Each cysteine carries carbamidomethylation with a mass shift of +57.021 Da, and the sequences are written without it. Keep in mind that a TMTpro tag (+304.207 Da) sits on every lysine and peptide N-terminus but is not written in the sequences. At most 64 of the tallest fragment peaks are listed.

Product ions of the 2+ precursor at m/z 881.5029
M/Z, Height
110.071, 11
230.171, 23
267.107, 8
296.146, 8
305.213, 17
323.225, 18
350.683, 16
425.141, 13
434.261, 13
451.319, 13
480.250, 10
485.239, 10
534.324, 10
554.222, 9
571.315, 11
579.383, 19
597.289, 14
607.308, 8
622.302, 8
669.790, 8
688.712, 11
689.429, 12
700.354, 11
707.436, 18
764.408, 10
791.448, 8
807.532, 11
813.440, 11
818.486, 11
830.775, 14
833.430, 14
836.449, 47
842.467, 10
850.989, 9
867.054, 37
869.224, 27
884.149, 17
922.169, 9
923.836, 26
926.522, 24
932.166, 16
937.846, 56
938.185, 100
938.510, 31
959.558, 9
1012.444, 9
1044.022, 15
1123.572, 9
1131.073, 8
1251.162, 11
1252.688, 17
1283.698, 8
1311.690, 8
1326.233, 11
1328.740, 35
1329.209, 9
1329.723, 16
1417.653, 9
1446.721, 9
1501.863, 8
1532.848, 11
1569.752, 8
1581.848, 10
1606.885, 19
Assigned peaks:
mz,ion
110.071,imm. H
305.213,intact tag
434.261,b(1)
451.319,y(1)
571.315,b(2)
579.383,y(2)
689.429,y(3)-H2O
700.354,b(3)
707.436,y(3)
813.440,b(4)
926.522,b(5)
1311.690,b(8)
1328.740,y(8)
Matches:
1) EHELLEQQK: 0.99
Mods: only the fixed ones
Theoretical neutral mass: 1760.9918 Da
Backbone bonds with an ion: 8 of 8
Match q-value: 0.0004
Organism: Homo sapiens
Precursor neutral mass: 1760.991 Da
Order not shown by the fragments: none

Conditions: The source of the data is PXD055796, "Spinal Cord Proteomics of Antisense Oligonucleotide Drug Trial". The origin of the sample is Homo sapiens. enzyme=trypsin. The instrument in this experiment was Orbitrap Astral; ions were fragmented by HCD.